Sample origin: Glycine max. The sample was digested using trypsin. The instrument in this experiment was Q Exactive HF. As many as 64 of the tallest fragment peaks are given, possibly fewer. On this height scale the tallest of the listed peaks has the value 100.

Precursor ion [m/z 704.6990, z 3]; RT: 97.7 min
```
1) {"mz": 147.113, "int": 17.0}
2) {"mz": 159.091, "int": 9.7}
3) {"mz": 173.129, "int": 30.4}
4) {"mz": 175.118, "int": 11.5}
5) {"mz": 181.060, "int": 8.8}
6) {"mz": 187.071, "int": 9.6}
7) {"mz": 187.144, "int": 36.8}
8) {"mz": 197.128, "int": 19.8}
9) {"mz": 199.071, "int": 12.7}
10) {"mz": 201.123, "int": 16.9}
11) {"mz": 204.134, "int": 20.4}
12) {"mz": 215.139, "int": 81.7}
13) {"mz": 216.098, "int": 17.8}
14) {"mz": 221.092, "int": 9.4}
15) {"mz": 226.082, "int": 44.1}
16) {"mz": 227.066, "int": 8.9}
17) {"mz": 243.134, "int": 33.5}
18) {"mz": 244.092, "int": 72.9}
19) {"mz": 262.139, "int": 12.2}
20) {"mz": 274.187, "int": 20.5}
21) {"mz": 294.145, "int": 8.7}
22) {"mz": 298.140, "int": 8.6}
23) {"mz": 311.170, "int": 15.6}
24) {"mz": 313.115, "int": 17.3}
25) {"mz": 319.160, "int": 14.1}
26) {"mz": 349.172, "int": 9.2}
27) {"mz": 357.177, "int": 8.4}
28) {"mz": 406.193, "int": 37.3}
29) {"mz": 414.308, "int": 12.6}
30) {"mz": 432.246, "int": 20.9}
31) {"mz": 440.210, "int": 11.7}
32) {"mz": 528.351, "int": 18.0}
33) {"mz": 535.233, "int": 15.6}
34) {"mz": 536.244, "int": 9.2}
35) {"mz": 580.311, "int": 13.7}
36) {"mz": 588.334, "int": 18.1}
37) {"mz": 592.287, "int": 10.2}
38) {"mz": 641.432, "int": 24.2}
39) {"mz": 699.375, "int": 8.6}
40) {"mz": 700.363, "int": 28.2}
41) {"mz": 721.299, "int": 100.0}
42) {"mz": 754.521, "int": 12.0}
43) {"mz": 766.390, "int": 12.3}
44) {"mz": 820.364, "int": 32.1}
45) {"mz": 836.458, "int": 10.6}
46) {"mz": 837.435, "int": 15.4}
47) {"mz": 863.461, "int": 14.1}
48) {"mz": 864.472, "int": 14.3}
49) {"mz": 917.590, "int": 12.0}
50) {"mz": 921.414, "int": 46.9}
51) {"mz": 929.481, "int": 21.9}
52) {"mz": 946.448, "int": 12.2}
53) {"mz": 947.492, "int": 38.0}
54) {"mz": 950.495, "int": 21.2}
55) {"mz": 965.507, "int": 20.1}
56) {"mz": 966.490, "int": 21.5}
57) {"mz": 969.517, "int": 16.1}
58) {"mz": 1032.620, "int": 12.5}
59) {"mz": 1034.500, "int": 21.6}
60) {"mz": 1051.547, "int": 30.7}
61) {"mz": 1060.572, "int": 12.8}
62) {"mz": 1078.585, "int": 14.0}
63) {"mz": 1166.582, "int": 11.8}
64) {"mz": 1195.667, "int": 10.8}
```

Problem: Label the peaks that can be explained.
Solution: 147.113: y1 | 215.139: a2 | 243.134: b2 | 262.139: y2 | 349.172: y3 | 406.193: y4 | 535.233: y5 | 721.299: y7 | 820.364: y8 | 921.414: y9 | 947.492: b10-H2O | 965.507: b10 | 1034.500: y10 | 1060.572: b11-H2O | 1078.585: b11

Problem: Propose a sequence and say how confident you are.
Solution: ELLGAGHSVTILTVGEEGSDK
Confidence: confident, 99%
Other candidates: none in contention